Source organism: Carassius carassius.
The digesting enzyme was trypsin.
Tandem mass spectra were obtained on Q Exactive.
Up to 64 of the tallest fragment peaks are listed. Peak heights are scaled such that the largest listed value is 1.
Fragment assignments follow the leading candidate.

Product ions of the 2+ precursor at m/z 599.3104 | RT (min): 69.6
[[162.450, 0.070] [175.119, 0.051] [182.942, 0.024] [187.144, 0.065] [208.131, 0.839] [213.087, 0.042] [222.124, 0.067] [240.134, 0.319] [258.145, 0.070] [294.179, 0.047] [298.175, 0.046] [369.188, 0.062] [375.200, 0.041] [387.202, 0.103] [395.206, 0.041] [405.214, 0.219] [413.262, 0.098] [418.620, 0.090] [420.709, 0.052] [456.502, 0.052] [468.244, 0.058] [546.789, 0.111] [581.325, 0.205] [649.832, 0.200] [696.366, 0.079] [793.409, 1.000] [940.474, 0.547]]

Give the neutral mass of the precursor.
1196.606 Da, obtained as 2 × (m/z − 1.00728).

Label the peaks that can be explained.
294.179 = y2 +FK; 468.244 = y4 +SS; 581.325 = y5 +I; 696.366 = y6 +D; 793.409 = y7 +P; 940.474 = y8 +F; 258.145 = b2 +EK; 405.214 = b3 +F; 240.134 = b2-H2O; 387.202 = b3-H2O; 213.087 = int(PD)

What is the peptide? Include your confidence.
EKFPDISSFK, 99%

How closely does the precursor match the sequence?
Expected m/z 599.3111; deviation -1.2 ppm.

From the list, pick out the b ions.
b2 and b3.

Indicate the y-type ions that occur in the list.
y2, y4, y5, y6, y7 and y8.